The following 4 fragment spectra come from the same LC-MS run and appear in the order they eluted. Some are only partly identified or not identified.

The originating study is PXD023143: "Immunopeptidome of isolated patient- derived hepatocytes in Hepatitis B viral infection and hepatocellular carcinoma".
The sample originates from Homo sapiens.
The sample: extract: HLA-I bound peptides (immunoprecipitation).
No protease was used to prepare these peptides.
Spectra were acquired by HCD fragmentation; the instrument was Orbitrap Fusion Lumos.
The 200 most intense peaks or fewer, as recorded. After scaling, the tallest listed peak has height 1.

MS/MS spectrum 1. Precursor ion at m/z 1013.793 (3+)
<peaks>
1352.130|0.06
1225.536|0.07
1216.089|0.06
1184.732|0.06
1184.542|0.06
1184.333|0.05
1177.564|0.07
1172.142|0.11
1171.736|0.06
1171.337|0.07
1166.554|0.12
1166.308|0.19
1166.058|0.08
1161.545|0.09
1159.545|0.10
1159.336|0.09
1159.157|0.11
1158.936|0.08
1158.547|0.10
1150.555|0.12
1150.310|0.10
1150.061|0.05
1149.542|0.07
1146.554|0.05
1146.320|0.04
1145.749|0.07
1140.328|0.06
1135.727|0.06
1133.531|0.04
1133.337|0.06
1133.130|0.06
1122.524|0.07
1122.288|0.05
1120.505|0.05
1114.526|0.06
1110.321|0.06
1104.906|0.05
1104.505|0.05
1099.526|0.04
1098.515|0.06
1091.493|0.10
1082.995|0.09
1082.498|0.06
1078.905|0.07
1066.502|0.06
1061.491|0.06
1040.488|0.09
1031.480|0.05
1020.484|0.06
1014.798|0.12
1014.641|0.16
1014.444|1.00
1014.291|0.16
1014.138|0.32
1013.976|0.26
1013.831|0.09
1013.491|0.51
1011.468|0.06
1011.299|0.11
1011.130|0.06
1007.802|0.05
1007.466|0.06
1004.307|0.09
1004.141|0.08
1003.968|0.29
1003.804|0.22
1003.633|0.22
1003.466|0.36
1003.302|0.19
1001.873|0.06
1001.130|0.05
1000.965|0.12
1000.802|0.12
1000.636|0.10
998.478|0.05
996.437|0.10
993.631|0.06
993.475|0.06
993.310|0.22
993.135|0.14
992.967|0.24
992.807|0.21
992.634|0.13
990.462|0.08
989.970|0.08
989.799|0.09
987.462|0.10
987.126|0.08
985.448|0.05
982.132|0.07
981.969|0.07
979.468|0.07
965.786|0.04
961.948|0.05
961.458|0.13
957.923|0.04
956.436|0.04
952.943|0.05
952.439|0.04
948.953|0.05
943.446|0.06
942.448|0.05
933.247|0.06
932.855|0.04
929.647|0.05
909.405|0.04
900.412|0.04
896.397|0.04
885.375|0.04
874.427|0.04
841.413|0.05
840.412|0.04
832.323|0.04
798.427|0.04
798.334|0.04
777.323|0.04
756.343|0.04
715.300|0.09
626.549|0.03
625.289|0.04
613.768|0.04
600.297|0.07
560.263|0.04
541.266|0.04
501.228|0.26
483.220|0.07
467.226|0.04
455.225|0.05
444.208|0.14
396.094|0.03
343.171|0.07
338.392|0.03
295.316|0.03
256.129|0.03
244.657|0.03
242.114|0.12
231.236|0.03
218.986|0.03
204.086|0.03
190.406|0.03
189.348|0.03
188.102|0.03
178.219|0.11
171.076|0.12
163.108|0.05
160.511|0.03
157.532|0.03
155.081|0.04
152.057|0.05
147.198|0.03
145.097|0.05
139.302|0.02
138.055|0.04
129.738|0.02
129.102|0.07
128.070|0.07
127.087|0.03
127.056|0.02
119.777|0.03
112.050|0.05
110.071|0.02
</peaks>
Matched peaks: no ion series assigned
Interpretation: no peptide assigned

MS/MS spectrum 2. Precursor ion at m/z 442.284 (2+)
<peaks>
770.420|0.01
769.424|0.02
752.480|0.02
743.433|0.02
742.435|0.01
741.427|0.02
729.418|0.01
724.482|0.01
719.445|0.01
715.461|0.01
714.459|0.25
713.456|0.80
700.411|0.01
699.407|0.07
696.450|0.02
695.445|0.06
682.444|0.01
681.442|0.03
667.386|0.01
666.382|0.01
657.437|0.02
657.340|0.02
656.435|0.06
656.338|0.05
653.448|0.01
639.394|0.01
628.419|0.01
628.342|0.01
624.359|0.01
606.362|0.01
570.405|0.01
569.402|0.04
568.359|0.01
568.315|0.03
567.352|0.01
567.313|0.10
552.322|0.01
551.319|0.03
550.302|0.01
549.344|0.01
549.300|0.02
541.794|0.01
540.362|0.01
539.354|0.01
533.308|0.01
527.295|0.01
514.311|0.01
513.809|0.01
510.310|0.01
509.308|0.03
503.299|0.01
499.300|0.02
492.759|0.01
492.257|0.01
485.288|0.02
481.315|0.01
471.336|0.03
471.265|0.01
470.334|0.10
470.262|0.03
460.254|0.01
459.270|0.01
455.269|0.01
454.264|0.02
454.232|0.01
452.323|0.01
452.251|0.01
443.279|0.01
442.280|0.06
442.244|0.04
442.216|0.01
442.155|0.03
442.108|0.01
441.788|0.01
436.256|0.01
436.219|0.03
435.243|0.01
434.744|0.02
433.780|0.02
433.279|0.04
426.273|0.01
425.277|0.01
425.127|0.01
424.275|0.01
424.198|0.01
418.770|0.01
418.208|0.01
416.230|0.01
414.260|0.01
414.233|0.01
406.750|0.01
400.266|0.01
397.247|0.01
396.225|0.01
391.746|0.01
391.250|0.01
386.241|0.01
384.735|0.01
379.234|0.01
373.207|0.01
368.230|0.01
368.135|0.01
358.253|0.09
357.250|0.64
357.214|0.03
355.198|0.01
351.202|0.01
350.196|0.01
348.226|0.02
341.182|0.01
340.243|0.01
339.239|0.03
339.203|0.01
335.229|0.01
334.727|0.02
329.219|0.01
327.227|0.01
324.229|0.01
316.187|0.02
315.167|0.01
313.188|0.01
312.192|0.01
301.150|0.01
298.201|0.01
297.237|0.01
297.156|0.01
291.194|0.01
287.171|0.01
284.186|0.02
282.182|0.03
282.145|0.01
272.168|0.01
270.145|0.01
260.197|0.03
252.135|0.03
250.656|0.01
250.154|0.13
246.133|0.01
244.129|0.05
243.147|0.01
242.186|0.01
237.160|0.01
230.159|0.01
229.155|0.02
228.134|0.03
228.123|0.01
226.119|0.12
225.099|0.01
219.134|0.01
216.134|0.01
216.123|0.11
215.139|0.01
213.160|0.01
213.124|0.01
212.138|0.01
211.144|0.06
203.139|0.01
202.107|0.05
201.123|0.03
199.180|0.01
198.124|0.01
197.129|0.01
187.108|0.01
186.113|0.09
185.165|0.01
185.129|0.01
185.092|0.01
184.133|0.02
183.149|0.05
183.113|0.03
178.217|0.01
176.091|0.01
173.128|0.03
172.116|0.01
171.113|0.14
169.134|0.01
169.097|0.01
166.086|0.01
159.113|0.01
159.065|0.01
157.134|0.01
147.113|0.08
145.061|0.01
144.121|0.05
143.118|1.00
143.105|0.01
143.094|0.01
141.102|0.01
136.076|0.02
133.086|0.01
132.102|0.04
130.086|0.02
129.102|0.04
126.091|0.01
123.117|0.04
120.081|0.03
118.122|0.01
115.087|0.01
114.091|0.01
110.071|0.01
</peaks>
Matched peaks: 147.113 = y1 +K, 260.197 = y2 +L, 357.250 = y3 +P, 470.334 = y4 +L, 569.402 = y5 +V, 656.435 = y6 +S, 713.456 = y7 +G, 171.113 = b2 +GI, 228.134 = b3 +G, 315.167 = b4 +S, 414.233 = b5 +V, 129.102 = y1-H2O, 130.086 = y1-NH3, 242.186 = y2-H2O, 339.239 = y3-H2O, 452.323 = y4-H2O, 695.445 = y7-H2O, 348.226 = y7-H2O++, 297.156 = b4-H2O, 396.225 = b5-H2O, 509.308 = b6-H2O, 606.362 = b7-H2O, 719.445 = b8-H2O, 143.118 = a2, 287.171 = a4, 386.241 = a5, 433.279 = parent-H2O++, 145.061 = int. GS, 159.113 = int. SV-CO, 169.097 = int. SV-H2O, 183.149 = int. LP-CO, 185.165 = int. VL-CO, 187.108 = int. SV, 211.144 = int. LP, 213.160 = int. VL, 226.119 = int. GSV-H2O, 244.129 = int. GSV, 324.229 = int. LPL, 357.214 = int. IGSV, 397.247 = int. SVLP, 144.121 = a2 13C, 172.116 = b2 13C, 340.243 = y3-H2O 13C, 358.253 = y3 13C, 433.780 = parent-H2O++ 13C, 471.336 = y4 13C, 510.310 = b6-H2O 13C, 570.405 = y5 13C, 657.437 = y6 13C, 696.450 = y7-H2O 13C, 714.459 = y7 13C, 715.461 = y7 13C2
Interpretation: GIGSVLPLK (0.99)
PTMs: none
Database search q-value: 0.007

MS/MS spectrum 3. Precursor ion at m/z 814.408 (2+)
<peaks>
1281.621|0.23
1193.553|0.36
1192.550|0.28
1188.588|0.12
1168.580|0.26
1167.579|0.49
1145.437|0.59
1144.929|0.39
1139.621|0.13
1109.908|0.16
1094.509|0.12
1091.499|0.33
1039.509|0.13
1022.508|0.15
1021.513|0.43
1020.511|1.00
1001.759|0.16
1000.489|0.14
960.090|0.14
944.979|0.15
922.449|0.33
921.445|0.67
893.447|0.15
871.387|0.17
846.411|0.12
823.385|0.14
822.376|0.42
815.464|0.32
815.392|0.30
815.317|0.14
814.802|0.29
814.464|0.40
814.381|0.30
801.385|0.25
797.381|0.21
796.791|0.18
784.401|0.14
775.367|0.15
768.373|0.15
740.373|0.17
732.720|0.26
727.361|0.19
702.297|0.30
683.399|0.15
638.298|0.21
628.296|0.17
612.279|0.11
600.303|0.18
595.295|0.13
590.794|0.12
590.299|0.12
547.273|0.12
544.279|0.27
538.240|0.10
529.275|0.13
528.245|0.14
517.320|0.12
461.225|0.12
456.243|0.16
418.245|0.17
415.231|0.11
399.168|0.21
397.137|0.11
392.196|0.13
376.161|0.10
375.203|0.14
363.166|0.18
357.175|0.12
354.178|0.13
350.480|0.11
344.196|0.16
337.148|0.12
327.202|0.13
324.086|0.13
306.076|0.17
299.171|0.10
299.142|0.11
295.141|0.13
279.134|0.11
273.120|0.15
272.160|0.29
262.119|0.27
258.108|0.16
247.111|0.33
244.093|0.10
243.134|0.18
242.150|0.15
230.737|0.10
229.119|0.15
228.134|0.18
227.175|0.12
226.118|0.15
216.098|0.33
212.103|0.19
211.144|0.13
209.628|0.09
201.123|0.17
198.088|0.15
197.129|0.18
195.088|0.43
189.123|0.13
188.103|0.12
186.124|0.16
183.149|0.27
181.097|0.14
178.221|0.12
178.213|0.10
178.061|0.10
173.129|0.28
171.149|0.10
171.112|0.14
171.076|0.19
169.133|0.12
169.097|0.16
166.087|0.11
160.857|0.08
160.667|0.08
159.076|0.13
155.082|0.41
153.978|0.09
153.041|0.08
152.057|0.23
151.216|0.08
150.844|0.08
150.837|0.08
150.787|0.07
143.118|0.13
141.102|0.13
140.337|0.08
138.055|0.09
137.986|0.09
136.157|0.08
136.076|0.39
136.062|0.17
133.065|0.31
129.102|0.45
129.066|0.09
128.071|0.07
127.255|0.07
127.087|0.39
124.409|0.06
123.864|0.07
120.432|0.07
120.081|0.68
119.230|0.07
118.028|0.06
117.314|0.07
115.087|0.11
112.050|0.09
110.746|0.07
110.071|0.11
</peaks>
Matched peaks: 189.123 = y2 +LG, 195.088 = b2 +GH, 822.376 = b9, 921.445 = b10 +V, 461.225 = b10++, 1020.511 = b11 +V, 1167.579 = b12 +F, 1281.621 = b13 +N, 171.112 = y2-H2O, 228.134 = y3-H2O, 590.299 = y6-H2O, 768.373 = b16-NH3++, 893.447 = a10, 258.108 = int. AGE, 272.160 = int. TGL, 273.120 = int. NTG, 357.175 = int. VAGE, 363.166 = int. FNT, 110.071 = imm. H, 120.081 = imm. F, 823.385 = b9 13C, 922.449 = b10 13C, 1021.513 = b11 13C, 1022.508 = b11 13C2, 1168.580 = b12 13C
Interpretation: GHPSSVAGEVVFNTGLG (0.90)
PTMs: none
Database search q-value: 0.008

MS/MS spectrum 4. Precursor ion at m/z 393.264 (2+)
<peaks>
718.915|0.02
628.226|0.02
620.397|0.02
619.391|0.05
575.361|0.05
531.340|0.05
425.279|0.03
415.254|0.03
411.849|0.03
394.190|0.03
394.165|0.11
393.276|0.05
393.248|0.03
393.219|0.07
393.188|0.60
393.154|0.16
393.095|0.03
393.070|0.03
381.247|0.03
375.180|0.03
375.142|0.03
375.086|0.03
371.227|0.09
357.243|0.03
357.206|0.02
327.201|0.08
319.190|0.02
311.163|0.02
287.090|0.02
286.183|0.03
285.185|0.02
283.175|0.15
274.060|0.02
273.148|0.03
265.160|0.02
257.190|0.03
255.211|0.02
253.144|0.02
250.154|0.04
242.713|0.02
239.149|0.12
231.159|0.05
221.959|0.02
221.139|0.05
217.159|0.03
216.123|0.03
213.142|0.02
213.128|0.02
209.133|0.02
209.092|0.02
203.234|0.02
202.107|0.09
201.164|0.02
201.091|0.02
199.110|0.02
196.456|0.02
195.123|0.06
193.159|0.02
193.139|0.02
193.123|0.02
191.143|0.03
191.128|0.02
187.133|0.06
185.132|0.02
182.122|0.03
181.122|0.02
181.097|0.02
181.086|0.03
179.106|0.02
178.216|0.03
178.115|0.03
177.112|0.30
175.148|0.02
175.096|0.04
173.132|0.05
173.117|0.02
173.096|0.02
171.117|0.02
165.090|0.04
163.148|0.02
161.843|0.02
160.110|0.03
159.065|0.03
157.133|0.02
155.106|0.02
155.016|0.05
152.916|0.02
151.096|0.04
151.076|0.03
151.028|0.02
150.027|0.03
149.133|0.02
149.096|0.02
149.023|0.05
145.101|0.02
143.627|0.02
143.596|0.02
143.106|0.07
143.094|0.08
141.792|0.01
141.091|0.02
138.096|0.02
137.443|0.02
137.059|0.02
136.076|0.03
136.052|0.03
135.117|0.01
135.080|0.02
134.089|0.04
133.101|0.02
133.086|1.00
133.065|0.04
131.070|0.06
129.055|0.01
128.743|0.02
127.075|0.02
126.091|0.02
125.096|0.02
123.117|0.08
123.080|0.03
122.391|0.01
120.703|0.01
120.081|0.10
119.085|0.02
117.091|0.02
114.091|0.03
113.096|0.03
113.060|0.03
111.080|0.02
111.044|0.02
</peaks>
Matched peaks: no ion series assigned
Interpretation: unknown